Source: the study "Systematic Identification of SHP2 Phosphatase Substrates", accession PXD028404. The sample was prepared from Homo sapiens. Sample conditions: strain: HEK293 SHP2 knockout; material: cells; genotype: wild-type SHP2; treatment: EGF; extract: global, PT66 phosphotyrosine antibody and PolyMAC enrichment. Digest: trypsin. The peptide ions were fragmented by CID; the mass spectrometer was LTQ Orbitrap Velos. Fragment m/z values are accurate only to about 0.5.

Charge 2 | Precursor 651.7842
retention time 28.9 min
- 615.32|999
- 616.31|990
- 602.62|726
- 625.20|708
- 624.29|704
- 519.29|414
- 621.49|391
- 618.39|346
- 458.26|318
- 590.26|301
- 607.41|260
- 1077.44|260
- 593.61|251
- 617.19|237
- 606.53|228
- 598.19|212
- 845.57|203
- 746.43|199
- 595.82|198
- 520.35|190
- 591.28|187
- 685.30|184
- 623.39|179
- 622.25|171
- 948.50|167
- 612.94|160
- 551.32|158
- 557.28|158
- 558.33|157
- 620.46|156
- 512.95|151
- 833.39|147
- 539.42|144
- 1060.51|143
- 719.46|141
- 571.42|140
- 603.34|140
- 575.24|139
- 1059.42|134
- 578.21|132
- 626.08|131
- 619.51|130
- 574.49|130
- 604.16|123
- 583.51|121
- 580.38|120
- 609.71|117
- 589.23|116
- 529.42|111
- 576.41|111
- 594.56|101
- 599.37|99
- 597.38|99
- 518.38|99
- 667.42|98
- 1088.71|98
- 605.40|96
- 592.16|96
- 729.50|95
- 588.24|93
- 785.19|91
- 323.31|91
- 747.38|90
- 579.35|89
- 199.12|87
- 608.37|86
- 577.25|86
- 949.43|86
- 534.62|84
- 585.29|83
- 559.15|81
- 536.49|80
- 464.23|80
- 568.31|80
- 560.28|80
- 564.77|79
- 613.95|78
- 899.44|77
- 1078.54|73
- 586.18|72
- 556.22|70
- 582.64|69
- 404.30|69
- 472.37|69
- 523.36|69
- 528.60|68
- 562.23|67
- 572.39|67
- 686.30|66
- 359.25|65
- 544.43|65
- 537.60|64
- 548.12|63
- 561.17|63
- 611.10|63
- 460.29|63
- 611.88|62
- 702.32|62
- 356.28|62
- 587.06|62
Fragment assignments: 404.30: y3 +EQK, 519.29: y4 +D, 618.39: y5 +V, 746.43: y6 +Q, 845.57: y7 +V, 602.62: y9^2+ +DY[+79.9663], 458.26: b3 +VDY[+79.9663], 557.28: b4 +V, 685.30: b5 +Q, 899.44: b7 +VD, 520.35: y4 13C, 619.51: y5 13C, 686.30: b5 13C, 747.38: y6 13C
Best candidate: VDY[+79.9663]VQVDEQK
Probability correct: 99%
Alternatives: none
Explained intensity: 19%
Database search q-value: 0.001
Protein: GRB2-associated-binding protein 3 (GAB3, Q8WWW8)